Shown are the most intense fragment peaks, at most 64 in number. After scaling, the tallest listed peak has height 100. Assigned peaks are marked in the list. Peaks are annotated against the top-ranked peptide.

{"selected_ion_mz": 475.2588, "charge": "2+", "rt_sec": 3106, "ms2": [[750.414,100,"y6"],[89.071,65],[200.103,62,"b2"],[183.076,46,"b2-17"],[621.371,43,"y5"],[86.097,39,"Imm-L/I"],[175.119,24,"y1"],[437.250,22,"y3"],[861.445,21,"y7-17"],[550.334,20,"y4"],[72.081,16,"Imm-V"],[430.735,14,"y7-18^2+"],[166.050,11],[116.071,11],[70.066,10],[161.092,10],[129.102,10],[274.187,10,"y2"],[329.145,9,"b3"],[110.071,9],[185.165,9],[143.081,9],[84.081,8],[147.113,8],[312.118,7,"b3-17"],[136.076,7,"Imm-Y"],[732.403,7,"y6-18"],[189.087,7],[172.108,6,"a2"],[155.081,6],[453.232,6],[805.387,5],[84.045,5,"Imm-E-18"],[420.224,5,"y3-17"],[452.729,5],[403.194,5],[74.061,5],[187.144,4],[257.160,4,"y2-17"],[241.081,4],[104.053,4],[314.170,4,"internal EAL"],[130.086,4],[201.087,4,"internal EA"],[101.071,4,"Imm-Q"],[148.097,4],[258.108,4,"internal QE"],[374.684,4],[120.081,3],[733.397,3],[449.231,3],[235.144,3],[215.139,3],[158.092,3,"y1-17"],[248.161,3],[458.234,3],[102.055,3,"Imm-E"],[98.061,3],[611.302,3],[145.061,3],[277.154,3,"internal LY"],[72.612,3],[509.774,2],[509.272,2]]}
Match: AQEALYVR
Confidence: very high
Modifications: none
Molecular formula: C42H68N12O13
Theoretical neutral mass: 948.5029 Da
Error: +0.2 ppm
Backbone bonds with an ion: 6 of 7
Cleavage: one end was not made by the enzyme
Order not shown by the fragments: A1-Q2

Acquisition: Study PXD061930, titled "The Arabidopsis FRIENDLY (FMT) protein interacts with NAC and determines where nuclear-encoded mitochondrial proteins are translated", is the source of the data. The material is from Arabidopsis thaliana. Conditions of this sample: material: seedlings; time: 8 days growth, 6 h biotin labelling; medium: liquid medium; extract: streptavidin-purified biotinylated proteins, on-bead trypsin digest. Digestion protease: trypsin. Instrument for these spectra: Q Exactive Plus.